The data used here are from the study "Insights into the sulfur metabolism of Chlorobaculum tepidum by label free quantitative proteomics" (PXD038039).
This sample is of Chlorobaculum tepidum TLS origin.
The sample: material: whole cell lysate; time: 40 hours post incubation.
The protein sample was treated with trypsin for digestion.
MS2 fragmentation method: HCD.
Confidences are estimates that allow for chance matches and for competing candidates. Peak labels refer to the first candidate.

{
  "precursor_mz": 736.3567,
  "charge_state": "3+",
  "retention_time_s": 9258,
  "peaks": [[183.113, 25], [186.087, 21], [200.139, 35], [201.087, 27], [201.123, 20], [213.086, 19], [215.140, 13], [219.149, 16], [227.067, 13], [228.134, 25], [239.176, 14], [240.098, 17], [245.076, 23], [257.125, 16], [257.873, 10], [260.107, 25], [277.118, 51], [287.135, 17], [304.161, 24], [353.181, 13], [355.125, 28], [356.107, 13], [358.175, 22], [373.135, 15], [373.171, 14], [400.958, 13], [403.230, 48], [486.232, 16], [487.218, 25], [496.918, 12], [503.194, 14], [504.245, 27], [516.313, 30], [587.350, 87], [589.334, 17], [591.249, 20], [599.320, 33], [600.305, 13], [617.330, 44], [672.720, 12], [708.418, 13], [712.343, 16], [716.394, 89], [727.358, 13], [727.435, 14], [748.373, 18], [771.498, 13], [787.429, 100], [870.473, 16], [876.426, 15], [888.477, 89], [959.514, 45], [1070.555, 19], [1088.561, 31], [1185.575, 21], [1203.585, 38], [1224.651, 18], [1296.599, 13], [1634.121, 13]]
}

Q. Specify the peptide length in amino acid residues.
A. It has 19 residues.

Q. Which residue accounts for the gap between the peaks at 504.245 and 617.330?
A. The distance between the peaks is 113.085, which fits the residue mass of leucine or isoleucine (L/I), 113.084.

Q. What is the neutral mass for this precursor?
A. Result 2206.048 Da; calc: (m/z − 1.00728) × 3.

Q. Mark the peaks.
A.
304.161: y_2
403.230: y_3
516.313: y_4
587.350: y_5
716.394: y_6
787.429: y_7
888.477: y_8
959.514: y_9
1088.561: y_10
1203.585: y_11
228.134: b_2
504.245: b_4
617.330: b_5
748.373: b_6
876.426: b_7
287.135: y_2-NH3
870.473: y_8-H2O
1070.555: y_10-H2O
1185.575: y_11-H2O
358.175: b_3-NH3
486.232: b_4-H2O
487.218: b_4-NH3
599.320: b_5-H2O
600.305: b_5-NH3
200.139: a_2
589.334: a_5
201.087: int EA
227.067: int DE-H2O
245.076: int DE
257.125: int QQ
260.107: int MQ
277.118: int FE
355.125: int QDE-H2O
373.135: int QDE
373.171: int EATA
503.194: int MQQD

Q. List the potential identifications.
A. QVFEIMQQDEATAEAIVER
Confidence in the match: 99%
Next best: none close